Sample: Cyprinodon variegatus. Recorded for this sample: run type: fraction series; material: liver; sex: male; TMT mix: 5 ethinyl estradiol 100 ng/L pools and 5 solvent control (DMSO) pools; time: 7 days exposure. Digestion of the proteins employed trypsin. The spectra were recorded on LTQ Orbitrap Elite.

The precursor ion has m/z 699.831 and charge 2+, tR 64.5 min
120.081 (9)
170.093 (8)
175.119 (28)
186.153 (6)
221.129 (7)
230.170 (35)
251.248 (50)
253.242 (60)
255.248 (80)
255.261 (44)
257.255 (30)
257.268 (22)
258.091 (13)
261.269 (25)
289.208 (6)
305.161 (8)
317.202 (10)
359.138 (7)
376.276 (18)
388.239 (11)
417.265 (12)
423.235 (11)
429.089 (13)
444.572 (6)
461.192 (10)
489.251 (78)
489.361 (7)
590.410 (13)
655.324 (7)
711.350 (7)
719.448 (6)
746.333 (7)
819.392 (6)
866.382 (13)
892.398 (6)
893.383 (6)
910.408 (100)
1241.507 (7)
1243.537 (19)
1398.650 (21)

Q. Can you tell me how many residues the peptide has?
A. 10 amino acid residues.

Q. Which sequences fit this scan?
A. {"[+229.1629]-SGDPC[+57.0215]TETFR": "99%"}

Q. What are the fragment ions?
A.
m/z 120.081: immonium F
m/z 175.119: y1
m/z 230.170: tag ion
m/z 289.208: a1
m/z 305.161: y2-NH3
m/z 317.202: b1
m/z 359.138: PC[+57.0215]T internal
m/z 423.235: y3
m/z 489.251: b3
m/z 746.333: b5
m/z 892.398: y7-H2O
m/z 893.383: y7-NH3
m/z 910.408: y7
m/z 1398.650: p